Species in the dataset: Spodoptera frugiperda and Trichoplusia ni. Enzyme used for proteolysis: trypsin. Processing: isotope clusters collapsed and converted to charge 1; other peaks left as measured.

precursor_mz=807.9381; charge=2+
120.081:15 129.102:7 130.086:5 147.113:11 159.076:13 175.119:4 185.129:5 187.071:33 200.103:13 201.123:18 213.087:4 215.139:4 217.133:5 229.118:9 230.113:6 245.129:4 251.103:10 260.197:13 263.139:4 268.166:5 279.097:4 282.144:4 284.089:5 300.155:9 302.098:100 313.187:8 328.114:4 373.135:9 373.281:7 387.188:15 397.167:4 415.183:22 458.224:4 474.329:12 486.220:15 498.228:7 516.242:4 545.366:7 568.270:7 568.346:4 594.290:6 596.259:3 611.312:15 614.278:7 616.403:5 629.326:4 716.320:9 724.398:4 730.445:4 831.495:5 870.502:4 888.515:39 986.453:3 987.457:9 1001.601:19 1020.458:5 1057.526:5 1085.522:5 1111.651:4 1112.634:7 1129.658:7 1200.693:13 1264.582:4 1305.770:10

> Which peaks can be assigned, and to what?
147.11 -> y1 +K; 260.20 -> y2 +L; 373.28 -> y3 +I; 474.33 -> y4 +T; 545.37 -> y5 +A; 616.40 -> y6 +A; 730.45 -> y7 +N; 831.50 -> y8 +T; 888.52 -> y9 +G; 1001.60 -> y10 +I; 1129.66 -> y11 +Q; 1200.69 -> y12 +A; 187.07 -> b2 +DA; 302.10 -> b3 +D; 415.18 -> b4 +I; 486.22 -> b5 +A; 614.28 -> b6 +Q; 129.10 -> y1-H2O; 130.09 -> y1-NH3; 870.50 -> y9-H2O; 1111.65 -> y11-H2O; 1112.63 -> y11-NH3; 284.09 -> b3-H2O; 159.08 -> a2; 387.19 -> a4; 458.22 -> a5; 185.13 -> int(IA); 200.10 -> int(AQ); 201.12 -> int(DI-CO); 215.14 -> int(TI); 229.12 -> int(DI); 300.16 -> int(ADI); 313.19 -> int(IAQ)

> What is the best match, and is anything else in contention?
DADIAQIGTNAATILK
Match confidence: 0.99
Alternatives: none

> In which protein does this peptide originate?
SFRICE_017943 (SFRICE_017943, A0A2H1VYR3, Spodoptera frugiperda), residues 2138 to 2153; number of other genes with the same peptide: 1.

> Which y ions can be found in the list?
y1, y2, y3, y4, y5, y6, y7, y8, y9, y10, y11 and y12.